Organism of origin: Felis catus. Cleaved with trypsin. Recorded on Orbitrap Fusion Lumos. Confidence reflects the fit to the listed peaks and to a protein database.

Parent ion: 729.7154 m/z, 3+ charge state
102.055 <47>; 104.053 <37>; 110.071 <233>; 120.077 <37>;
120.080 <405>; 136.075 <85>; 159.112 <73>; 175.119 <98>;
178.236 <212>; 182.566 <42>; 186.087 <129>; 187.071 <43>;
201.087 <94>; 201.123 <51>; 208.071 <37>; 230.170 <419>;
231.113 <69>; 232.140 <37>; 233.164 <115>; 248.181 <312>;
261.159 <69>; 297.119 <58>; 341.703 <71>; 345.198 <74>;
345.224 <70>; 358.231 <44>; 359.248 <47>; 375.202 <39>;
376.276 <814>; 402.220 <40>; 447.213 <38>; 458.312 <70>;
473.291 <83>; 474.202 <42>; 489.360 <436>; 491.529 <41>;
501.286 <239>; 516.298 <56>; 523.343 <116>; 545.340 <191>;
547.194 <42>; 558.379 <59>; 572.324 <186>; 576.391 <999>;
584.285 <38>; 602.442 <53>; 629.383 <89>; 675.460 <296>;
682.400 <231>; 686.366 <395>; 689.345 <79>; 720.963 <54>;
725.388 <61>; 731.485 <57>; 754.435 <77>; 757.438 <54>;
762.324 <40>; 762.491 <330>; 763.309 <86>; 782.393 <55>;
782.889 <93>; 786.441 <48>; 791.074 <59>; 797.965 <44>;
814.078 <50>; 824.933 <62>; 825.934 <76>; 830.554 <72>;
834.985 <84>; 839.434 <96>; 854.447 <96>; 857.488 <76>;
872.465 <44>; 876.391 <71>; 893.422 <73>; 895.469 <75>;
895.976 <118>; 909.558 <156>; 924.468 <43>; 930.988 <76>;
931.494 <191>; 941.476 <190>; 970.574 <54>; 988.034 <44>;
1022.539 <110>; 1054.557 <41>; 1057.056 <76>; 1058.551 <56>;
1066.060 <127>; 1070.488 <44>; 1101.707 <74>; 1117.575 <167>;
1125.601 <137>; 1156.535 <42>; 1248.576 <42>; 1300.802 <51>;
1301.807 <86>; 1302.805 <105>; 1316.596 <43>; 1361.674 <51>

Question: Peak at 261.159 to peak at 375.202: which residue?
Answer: The peaks are 114.043 apart, matching asparagine (N) with residue mass 114.043.

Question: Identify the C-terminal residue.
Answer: That is lysine (K).

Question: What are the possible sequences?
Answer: FLNSGTC(cam)IAEGQFSVSLK(tmt)
Chance of being right: 99%

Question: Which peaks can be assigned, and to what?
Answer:
  376.276 y1
  489.360 y2
  576.391 y3
  675.460 y4
  762.491 y5
  909.558 y6
  261.159 b2
  375.202 b3
  893.422 b8
  359.248 y1-NH3
  558.379 y3-H2O
  825.934 y13-H2O(2+)
  854.447 y14-H2O(2+)
  762.324 b7-H2O
  763.309 b7-NH3
  876.391 b8-NH3
  233.164 a2
  474.202 int C(cam)IAE
  102.055 imm. E
  120.080 imm. F
  230.170 cleaved tag

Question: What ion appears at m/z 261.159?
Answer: The peak at m/z 261.159 is b2: the first 2 residues (FL), charge 1+.

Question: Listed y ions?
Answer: y1, y2, y3, y4, y5 and y6.

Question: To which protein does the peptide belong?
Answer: Acrosin (CFI, A0ABI7ZBP8), residues 117 to 134.

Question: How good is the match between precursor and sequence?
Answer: Since the calculated m/z is 729.7154, the error works out to 0.0 ppm.